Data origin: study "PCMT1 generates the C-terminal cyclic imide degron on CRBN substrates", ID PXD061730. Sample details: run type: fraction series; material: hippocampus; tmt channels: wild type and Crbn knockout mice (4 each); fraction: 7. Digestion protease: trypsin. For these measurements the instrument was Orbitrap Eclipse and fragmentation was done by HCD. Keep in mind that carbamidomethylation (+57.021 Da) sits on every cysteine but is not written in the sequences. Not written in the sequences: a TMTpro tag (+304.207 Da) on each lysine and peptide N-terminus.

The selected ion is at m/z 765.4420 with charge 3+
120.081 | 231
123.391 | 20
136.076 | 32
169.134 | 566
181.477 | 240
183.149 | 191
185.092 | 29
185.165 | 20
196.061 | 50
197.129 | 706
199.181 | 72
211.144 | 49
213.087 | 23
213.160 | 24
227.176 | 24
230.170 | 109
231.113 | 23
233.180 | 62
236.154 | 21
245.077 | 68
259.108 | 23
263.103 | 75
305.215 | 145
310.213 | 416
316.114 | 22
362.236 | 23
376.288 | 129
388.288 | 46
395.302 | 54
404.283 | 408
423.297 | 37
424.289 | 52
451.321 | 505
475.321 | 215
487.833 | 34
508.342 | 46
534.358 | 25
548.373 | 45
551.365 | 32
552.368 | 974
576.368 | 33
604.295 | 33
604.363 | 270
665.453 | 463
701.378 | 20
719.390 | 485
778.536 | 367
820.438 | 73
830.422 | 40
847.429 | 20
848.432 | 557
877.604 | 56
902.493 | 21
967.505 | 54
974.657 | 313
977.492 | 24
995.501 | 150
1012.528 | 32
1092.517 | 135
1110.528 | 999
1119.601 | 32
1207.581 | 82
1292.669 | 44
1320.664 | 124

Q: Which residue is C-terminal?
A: The residue is lysine (K).

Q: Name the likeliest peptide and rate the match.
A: VAEDEFDPIPVLITK
Assignment confidence: very strong, 99%
Lower-ranked matches: none

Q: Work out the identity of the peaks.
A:
451.321 y1
552.368 y2
665.453 y3
778.536 y4
877.604 y5
974.657 y6
487.833 y6^2
404.283 b1
475.321 b2
604.363 b3
719.390 b4
848.432 b5
995.501 b6
1110.528 b7
1207.581 b8
1320.664 b9
534.358 y2-H2O
701.378 b4-H2O
830.422 b5-H2O
977.492 b6-H2O
1092.517 b7-H2O
376.288 a1
576.368 a3
820.438 a5
967.505 a6
1292.669 a9
169.134 internal PV-CO
183.149 internal PI-CO
185.092 internal DP-CO
185.165 internal VL-CO
197.129 internal PV
199.181 internal LI-CO
211.144 internal PI
213.087 internal DP
213.160 internal VL
227.176 internal LI
245.077 internal ED
263.103 internal FD
310.213 internal IPV
316.114 internal AED
423.297 internal IPVL
120.081 Imm-F
305.215 tag ion